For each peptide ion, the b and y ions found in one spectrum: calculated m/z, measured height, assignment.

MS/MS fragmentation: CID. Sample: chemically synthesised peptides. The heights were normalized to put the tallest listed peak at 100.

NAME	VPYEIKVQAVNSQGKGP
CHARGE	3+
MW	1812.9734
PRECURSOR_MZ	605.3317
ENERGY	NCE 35
173.092   2 = y2 | 197.128   3 = b2 | 287.153   1 = y6(2+) | 301.187   1 = y3 |
344.175   1 = y7(2+) | 358.208   5 = y4 | 360.192   2 = b3 | 365.710   1 = b6(2+) |
393.709   1 = y8(2+) | 415.245   1 = b7(2+) | 479.274   2 = b8(2+) | 486.267   3 = y5 |
489.234   5 = b4 | 493.257   1 = y10(2+) | 514.792   12 = b9(2+) | 564.327   9 = b10(2+) |
621.348   3 = b11(2+) | 663.380   17 = y13(2+) | 664.864   5 = b12(2+) | 687.342   25 = y7 |
727.902   25 = y14(2+) | 728.893   10 = b13(2+) | 730.413   4 = b6 | 757.404   3 = b14(2+) |
786.410   5 = y8 | 809.433   100 = y15(2+) | 821.452   36 = b15(2+) | 829.482   2 = b7 |
849.962   9 = b16(2+) | 857.448   18 = y9 | 857.960   18 = y16(2+) | 957.540   2 = b8 |
985.506   1 = y10 | 1028.578   5 = b9 | 1084.575   1 = y11 | 1127.646   3 = b10 |
1212.670   1 = y12 | 1241.689   1 = b11 | 1325.754   1 = y13 | 1328.721   1 = b12 |
1456.779   1 = b13

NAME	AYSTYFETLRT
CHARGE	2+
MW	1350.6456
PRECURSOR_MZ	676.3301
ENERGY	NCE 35
235.108   3 = b2 | 276.167   6 = y2 | 322.140   2 = b3 | 389.251   3 = y3 |
423.187   1 = b4 | 465.240   1 = y7(2+) | 490.298   8 = y4 | 559.280   3 = y9(2+) |
586.251   8 = b5 | 616.801   100 = b10(2+) | 619.341   8 = y5 | 640.812   1 = y10(2+) |
733.319   3 = b6 | 766.409   26 = y6 | 862.362   3 = b7 | 929.473   8 = y7 |
963.409   2 = b8 | 1030.520   6 = y8 | 1076.494   4 = b9 | 1117.552   12 = y9 |
1232.595   2 = b10

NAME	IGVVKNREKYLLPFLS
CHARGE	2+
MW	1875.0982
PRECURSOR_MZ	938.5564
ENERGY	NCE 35
270.181   1 = b3 | 366.202   1 = y3 | 369.250   1 = b4 | 463.255   21 = y4 |
497.345   1 = b5 | 555.316   1 = y9(2+) | 576.339   7 = y5 | 594.348   1 = b10(2+) |
611.388   1 = b6 | 633.366   1 = y10(2+) | 650.890   4 = b11(2+) | 689.423   1 = y6 |
690.388   1 = y11(2+) | 707.432   28 = b12(2+) | 754.435   2 = y12(2+) | 755.959   4 = b13(2+) |
767.489   2 = b7 | 803.969   2 = y13(2+) | 829.493   27 = b14(2+) | 852.487   2 = y7 |
853.504   2 = y14(2+) | 886.035   100 = b15(2+) | 896.531   5 = b8 | 980.582   2 = y8 |
1024.626   10 = b9 | 1109.624   1 = y9 | 1187.690   6 = b10 | 1265.725   1 = y10 |
1300.774   16 = b11 | 1379.768   3 = y11 | 1413.858   60 = b12 | 1507.863   1 = y12 |
1510.910   1 = b13 | 1606.932   1 = y13 | 1657.979   1 = b14 | 1763.021   1 = y15

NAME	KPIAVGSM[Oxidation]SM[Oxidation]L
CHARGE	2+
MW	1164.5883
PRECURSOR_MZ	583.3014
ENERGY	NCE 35
226.155   6 = b2 | 279.137   6 = y2 | 327.203   1 = b7(2+) | 339.239   17 = b3 |
366.169   9 = y3 | 400.720   1 = b8(2+) | 410.276   24 = b4 | 444.236   5 = b9(2+) |
509.345   100 = b5 | 513.205   5 = y4 | 517.754   55 = b10(2+) | 566.366   7 = b6 |
600.237   3 = y5 | 653.398   7 = b7 | 657.258   52 = y6 | 756.327   21 = y7 |
800.433   16 = b8 | 827.364   22 = y8 | 887.466   12 = b9 | 940.448   5 = y9 |
1034.501   3 = b10 | 1037.501   1 = y10

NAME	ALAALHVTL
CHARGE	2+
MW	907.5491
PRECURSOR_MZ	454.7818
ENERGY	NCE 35
132.102   3 = y1 | 185.128   32 = b2 | 233.150   7 = y2 | 235.142   1 = y4(2+) |
256.166   14 = b3 | 289.176   1 = b6(2+) | 327.203   9 = b4 | 332.218   3 = y3 |
338.711   1 = b7(2+) | 362.721   9 = y7(2+) | 389.235   28 = b8(2+) | 419.263   4 = y8(2+) |
440.287   7 = b5 | 469.277   7 = y4 | 577.346   5 = b6 | 582.361   18 = y5 |
653.398   26 = y6 | 676.414   11 = b7 | 724.435   100 = y7 | 777.462   39 = b8 |
837.519   1 = y8

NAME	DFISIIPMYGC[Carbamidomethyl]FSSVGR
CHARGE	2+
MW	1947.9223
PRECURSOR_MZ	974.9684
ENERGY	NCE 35
331.209   2 = y3 | 376.187   2 = b3 | 418.241   2 = y4 | 435.200   1 = y8(2+) |
463.219   2 = b4 | 505.273   1 = y5 | 576.303   11 = b5 | 582.252   1 = y10(2+) |
630.779   3 = y11(2+) | 652.341   1 = y6 | 687.321   3 = y12(2+) | 689.387   19 = b6 |
786.440   2 = b7 | 787.379   6 = y14(2+) | 812.372   7 = y7 | 869.393   10 = y8 |
917.455   2 = y16(2+) | 917.480   2 = b8 | 1032.457   4 = y9 | 1080.543   5 = b9 |
1137.565   2 = b10 | 1163.497   2 = y10 | 1260.550   100 = y11 | 1297.596   1 = b11 |
1373.634   17 = y12 | 1444.664   1 = b12 | 1486.718   1 = y13 | 1531.696   2 = b13 |
1573.750   2 = y14 | 1618.728   1 = b14 | 1686.834   1 = y15 | 1717.796   2 = b15 |
1774.818   1 = b16

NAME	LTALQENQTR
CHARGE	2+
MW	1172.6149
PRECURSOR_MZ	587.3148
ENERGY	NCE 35
175.119   3 = y1 | 215.139   9 = b2 | 276.167   18 = y2 | 286.176   14 = b3 |
388.188   10 = y6(2+) | 399.260   20 = b4 | 404.225   12 = y3 | 444.730   8 = y7(2+) |
480.249   42 = y8(2+) | 518.268   38 = y4 | 527.319   22 = b5 | 530.773   19 = y9(2+) |
647.311   73 = y5 | 656.361   11 = b6 | 770.404   4 = b7 | 775.369   100 = y6 |
888.453   31 = y7 | 898.463   11 = b8 | 959.490   43 = y8 | 999.511   6 = b9 |
1060.538   2 = y9

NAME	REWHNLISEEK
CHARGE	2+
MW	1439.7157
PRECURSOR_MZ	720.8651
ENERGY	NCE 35
276.155   16 = y2 | 286.151   6 = b2 | 303.161   1 = y5(2+) | 362.170   15 = b5(2+) |
405.198   8 = y3 | 416.724   1 = y7(2+) | 418.712   29 = b6(2+) | 472.230   7 = b3 |
475.254   17 = b7(2+) | 485.254   1 = y8(2+) | 492.230   50 = y4 | 518.770   9 = b8(2+) |
578.293   2 = y9(2+) | 583.291   17 = b9(2+) | 605.314   22 = y5 | 609.289   27 = b4 |
642.815   3 = y10(2+) | 647.812   55 = b10(2+) | 723.332   2 = b5 | 832.441   14 = y7 |
836.416   33 = b6 | 949.500   100 = b7 | 969.500   6 = y8 | 1036.532   13 = b8 |
1155.579   8 = y9 | 1165.575   56 = b9 | 1284.622   6 = y10 | 1294.617   22 = b10

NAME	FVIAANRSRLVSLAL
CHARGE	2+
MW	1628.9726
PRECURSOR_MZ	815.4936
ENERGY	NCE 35
247.144   8 = b2 | 316.223   1 = y3 | 360.228   7 = b3 | 386.258   2 = y7(2+) |
403.255   6 = y4 | 430.243   1 = b8(2+) | 431.265   7 = b4 | 502.302   3 = b5 |
502.324   3 = y5 | 508.293   22 = b9(2+) | 564.835   9 = b10(2+) | 564.846   9 = y10(2+) |
600.365   28 = y11(2+) | 614.370   17 = b11(2+) | 615.408   3 = y6 | 616.345   2 = b6 |
635.883   13 = y12(2+) | 657.886   22 = b12(2+) | 692.425   23 = y13(2+) | 714.428   34 = b13(2+) |
749.946   100 = b14(2+) | 771.509   23 = y7 | 772.446   23 = b7 | 858.541   24 = y8 |
859.478   13 = b8 | 1014.642   3 = y9 | 1015.580   9 = b9 | 1128.664   3 = b10 |
1128.685   3 = y10 | 1199.722   3 = y11 | 1227.732   1 = b11 | 1270.759   3 = y12 |
1314.764   2 = b12 | 1383.843   3 = y13 | 1427.848   1 = b13 | 1482.911   1 = y14

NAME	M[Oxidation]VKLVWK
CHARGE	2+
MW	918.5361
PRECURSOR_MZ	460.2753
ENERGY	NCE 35
147.113   27 = y1 | 247.111   18 = b2 | 273.176   4 = y4(2+) | 294.183   1 = b5(2+) |
333.192   80 = y2 | 337.223   15 = y5(2+) | 375.206   7 = b3 | 387.223   12 = b6(2+) |
432.261   44 = y3 | 488.290   17 = b4 | 545.345   87 = y4 | 587.359   84 = b5 |
673.440   100 = y5 | 772.508   14 = y6 | 773.438   100 = b6

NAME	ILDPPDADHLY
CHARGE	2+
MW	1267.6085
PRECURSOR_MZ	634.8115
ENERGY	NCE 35
182.081   1 = y1 | 227.175   18 = b2 | 295.165   1 = y2 | 342.202   40 = b3 |
367.161   1 = y6(2+) | 415.688   3 = y7(2+) | 432.224   1 = y3 | 439.255   2 = b4 |
464.214   51 = y8(2+) | 487.733   2 = b9(2+) | 521.727   39 = y9(2+) | 536.308   2 = b5 |
544.275   17 = b10(2+) | 547.251   2 = y4 | 578.269   4 = y10(2+) | 618.288   5 = y5 |
651.335   1 = b6 | 722.372   2 = b7 | 733.315   1 = y6 | 830.368   11 = y7 |
837.399   1 = b8 | 927.421   100 = y8 | 974.458   2 = b9 | 1042.448   70 = y9 |
1087.542   2 = b10 | 1155.532   2 = y10

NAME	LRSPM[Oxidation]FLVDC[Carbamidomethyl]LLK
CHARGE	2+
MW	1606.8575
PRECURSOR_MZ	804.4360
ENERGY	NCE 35
260.197   6 = y2 | 270.192   5 = b2 | 357.224   5 = b3 | 373.281   3 = y3 |
374.207   2 = y6(2+) | 374.694   2 = b6(2+) | 431.236   3 = b7(2+) | 454.277   2 = b4 |
480.770   5 = b8(2+) | 504.283   1 = y8(2+) | 533.312   100 = y4 | 538.284   6 = b9(2+) |
601.313   10 = b5 | 626.327   6 = y10(2+) | 648.339   23 = y5 | 669.843   14 = y11(2+) |
674.841   19 = b11(2+) | 731.383   10 = b12(2+) | 747.407   16 = y6 | 748.381   25 = b6 |
860.491   5 = y7 | 861.465   11 = b7 | 960.534   18 = b8 | 1007.559   3 = y8 |
1075.560   97 = b9 | 1154.595   1 = y9 | 1235.591   8 = b10 | 1251.648   4 = y10 |
1338.680   6 = y11 | 1348.675   19 = b11 | 1461.759   19 = b12 | 1494.781   1 = y12

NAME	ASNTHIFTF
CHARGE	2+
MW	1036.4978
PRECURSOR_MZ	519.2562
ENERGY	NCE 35
159.076   2 = b2 | 166.086   35 = y1 | 256.117   1 = b5(2+) | 267.134   65 = y2 |
273.119   1 = b3 | 374.167   2 = b4 | 386.193   1 = b7(2+) | 414.202   18 = y3 |
436.717   25 = b8(2+) | 440.222   3 = y7(2+) | 483.738   5 = y8(2+) | 511.226   78 = b5 |
527.286   2 = y4 | 624.310   22 = b6 | 664.345   3 = y5 | 765.393   4 = y6 |
771.378   100 = b7 | 872.426   82 = b8 | 879.436   10 = y7 | 966.468   1 = y8